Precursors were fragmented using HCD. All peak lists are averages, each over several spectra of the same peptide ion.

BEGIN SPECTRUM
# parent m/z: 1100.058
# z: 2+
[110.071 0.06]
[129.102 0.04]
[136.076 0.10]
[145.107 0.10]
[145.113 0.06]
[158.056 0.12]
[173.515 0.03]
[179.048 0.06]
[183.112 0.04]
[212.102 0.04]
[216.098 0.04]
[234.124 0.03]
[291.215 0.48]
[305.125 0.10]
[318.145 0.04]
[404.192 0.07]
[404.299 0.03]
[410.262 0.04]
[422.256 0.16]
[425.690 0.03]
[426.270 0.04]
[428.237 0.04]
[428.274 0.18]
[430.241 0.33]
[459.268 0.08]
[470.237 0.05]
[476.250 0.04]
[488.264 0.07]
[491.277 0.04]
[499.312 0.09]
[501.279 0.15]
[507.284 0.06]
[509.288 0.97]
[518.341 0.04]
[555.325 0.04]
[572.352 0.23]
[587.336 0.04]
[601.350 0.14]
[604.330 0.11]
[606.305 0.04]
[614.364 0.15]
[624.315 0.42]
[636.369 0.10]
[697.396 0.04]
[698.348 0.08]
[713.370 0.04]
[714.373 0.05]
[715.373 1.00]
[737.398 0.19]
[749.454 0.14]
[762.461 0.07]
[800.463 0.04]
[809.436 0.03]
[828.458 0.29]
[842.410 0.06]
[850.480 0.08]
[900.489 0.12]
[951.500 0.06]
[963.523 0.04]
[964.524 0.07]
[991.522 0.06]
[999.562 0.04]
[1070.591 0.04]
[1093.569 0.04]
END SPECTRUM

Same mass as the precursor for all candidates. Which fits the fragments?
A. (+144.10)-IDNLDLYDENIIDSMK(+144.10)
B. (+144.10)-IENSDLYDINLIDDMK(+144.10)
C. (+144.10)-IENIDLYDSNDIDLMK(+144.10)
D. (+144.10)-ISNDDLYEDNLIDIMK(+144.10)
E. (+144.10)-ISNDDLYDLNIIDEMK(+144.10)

A, (+144.10)-IDNLDLYDENIIDSMK(+144.10). Counting the matched b and y ions gives 11 for A, 3 for B, 4 for C, 3 for D and 3 for E.

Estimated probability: 99%
Peak assignments: 136.076 [imm(Y)], 145.107 [whole tag], 291.215 [y1], 422.256 [y2], 459.268 [a3], 470.237 [b3-NH3], 491.277 [y3-H2O], 509.288 [y3], 606.305 [y4-H2O], 624.315 [y4], 698.348 [b5-NH3], 715.373 [b5], 737.398 [y5], 800.463 [a6], 828.458 [b6], 850.480 [y6], 963.523 [a7], 964.524 [y7], 991.522 [b7], 1093.569 [y8]